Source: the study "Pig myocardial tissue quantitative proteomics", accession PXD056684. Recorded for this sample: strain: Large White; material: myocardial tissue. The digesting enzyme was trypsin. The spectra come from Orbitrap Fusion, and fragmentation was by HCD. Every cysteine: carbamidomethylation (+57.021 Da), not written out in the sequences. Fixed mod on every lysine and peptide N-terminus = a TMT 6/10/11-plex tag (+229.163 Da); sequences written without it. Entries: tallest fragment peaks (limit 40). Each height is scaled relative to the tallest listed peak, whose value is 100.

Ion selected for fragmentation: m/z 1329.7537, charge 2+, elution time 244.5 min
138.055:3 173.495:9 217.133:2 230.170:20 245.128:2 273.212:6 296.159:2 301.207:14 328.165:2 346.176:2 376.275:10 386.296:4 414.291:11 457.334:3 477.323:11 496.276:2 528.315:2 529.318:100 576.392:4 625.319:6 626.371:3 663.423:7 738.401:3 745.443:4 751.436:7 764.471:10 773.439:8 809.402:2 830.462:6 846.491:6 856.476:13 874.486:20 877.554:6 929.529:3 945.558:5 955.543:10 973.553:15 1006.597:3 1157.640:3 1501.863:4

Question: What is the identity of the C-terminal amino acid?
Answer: Lysine, written K.

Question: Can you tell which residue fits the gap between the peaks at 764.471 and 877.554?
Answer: Gap 113.083: leucine or isoleucine (L/I), residue mass 113.084.

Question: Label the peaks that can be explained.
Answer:
- 376.275: y1 +K
- 477.323: y2 +T
- 576.392: y3 +V
- 663.423: y4 +S
- 764.471: y5 +T
- 877.554: y6 +I
- 1006.597: y7 +E
- 1501.863: y12
- 751.436: y12^2
- 301.207: b1 +A
- 414.291: b2 +L
- 529.318: b3 +D
- 626.371: b4 +P
- 773.439: b5 +F
- 874.486: b6 +T
- 973.553: b7 +V
- 1157.640: b9 +PS
- 856.476: b6-18
- 955.543: b7-18
- 273.212: a1
- 386.296: a2
- 745.443: a5
- 846.491: a6
- 945.558: a7
- 217.133: internal PF-28
- 245.128: internal PF
- 296.159: internal PPT
- 328.165: internal PFT-18
- 346.176: internal PFT
- 496.276: internal PPTSL
- 625.319: internal PPTSLE
- 230.170: cleaved tag

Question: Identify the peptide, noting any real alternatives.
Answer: ALDPFTVPSPPTSLEITSVTK
Estimated confidence: 99%

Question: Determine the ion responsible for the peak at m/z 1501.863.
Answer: The m/z 1501.863 peak is y12, meaning the last 12 residues (PPTSLEITSVTK), charge 1+.

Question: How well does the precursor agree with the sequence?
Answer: From the calculated m/z, 1329.7539, an error of -0.2 ppm follows.